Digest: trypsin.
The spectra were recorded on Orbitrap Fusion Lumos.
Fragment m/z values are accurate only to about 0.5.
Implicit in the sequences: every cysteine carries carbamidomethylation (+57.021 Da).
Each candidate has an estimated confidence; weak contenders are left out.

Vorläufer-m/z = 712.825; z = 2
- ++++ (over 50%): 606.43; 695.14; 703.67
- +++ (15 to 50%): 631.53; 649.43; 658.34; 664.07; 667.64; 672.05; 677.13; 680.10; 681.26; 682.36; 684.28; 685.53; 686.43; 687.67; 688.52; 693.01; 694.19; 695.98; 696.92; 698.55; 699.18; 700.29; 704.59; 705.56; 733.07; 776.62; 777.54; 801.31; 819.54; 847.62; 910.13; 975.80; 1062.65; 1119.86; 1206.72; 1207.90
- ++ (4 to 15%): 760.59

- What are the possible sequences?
  1) AM(ox)SGSGAAAVESSQR | 99%

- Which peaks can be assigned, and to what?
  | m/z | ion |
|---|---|
| 606.43 | y5 |
| 705.56 | y6 |
| 776.62 | y7 |
| 847.62 | y8 |
| 975.80 | y10 |
| 1062.65 | y11 |
| 1206.72 | y13 |
| 649.43 | b8 |
| 819.54 | b10 |
| 703.67 | parent-H2O(2+) |
| 777.54 | y7 M+1 |
| 1207.90 | y13 M+1 |

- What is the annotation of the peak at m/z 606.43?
  That peak, m/z 606.43, is y5: the last 5 residues (ESSQR), charge 1+.